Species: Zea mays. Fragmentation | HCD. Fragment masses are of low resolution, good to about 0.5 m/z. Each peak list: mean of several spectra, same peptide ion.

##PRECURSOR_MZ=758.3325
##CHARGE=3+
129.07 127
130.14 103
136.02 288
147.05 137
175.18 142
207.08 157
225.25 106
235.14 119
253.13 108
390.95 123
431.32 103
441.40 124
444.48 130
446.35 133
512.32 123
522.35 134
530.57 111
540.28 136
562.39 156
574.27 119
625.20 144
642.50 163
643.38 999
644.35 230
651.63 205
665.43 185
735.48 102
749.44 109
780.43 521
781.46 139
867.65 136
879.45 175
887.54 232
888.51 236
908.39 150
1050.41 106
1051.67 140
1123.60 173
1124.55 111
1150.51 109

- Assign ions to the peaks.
  136.02 is Imm-Y | 175.18 is y(1) | 207.08 is a(2) | 235.14 is b(2) | 390.95 is y(7)^2 | 431.32 is b(7)^2 or a(4) | 562.39 is y(10)^2 | 574.27 is b(5) | 642.50 is y(11)^2 | 643.38 is y(6) | 644.35 is y(6)+i | 651.63 is y(16)^3 | 780.43 is y(7) | 781.46 is y(7)+i | 879.45 is y(8) | 908.39 is y(15)^2 | 1050.41 is b(18)^2 | 1123.60 is y(10) | 1124.55 is y(10)+i | 1150.51 is b(9)

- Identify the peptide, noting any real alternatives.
  AYSHDWTEC[Carbamidomethyl]PFVHPGENAR
Assignment confidence: confident

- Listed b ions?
  b2, b5, b9 and b18.

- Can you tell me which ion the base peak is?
  The ion observed at m/z 643.38 is y(6). It represents the last 6 residues (PGENAR), charge 1+.

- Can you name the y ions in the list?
  y1, y6, y7, y8, y10, y11, y15 and y16.